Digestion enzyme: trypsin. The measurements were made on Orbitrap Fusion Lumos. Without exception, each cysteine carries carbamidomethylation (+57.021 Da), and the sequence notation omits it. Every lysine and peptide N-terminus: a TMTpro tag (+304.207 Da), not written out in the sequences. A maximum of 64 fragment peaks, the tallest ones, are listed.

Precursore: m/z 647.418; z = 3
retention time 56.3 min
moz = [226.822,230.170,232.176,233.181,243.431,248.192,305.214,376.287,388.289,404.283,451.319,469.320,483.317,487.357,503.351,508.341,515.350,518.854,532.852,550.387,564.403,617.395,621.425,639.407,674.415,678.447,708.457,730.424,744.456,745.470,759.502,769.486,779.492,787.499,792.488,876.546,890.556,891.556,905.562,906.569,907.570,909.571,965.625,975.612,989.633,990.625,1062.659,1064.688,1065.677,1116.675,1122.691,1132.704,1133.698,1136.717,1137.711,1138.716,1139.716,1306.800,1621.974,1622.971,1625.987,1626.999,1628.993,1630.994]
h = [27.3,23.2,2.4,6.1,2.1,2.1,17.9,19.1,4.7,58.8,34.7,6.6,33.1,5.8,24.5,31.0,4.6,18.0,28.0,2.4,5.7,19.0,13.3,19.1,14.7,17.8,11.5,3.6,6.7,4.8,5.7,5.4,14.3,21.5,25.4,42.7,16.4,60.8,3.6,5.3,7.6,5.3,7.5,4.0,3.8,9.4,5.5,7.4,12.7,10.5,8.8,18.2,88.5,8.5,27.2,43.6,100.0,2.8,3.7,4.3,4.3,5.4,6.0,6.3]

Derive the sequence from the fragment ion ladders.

Precursor at m/z 647.418 and 3+, hence neutral mass 1939.232 Da.

y ladder (C-terminus first), start = water + proton (19.018):
y1 451.319: +432.301 = K(+304.21)
y2 564.403: +113.084 = L/I
y4 708.457: +144.054 = a gap that may be G + S (this step gives no order)
y5 779.492: +71.035 = A
y6 876.546: +97.054 = P
y7 975.612: +99.066 = V
From the last y ion to the whole peptide (MH+): 964.63 = an unread stretch

Start at 1.007 (a proton) and follow the b series from the N-terminus:
b1 404.283: +403.276 = V with the terminal +304.21
b3 965.625: +561.342 = a gap that may be E + K(+304.21) (this step gives no order)
b4 1064.688: +99.063 = V

Together the steps give V[gap 561.342]VPA[gap 144.054]LK, with each open stretch written as its mass. Any L could be I.

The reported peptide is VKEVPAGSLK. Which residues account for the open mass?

The gap of 561.342 is K(tmtpro)E, calculated 561.345.
The gap of 144.054 is GS, calculated 144.053.
Calculated mass 1939.229 Da; observed 1939.232 Da.

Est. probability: 0.98
Matched peaks: {"305.21": "whole tag", "376.29": "a1", "404.28": "b1", "451.32": "y1", "483.32": "b3²⁺", "532.85": "b4²⁺", "564.40": "y2", "708.46": "y4", "745.47": "b9²⁺", "779.49": "y5", "876.55": "y6", "965.63": "b3", "975.61": "y7", "1064.69": "b4"}
Probably co-isolated: VVNGLGK, charge 2, m/z 647.92; its peaks: b2 503.35, y2 508.34, b3 617.40, y3 621.43, b4 674.42, y4 678.45, b5 787.50, y5 792.49, y6 891.56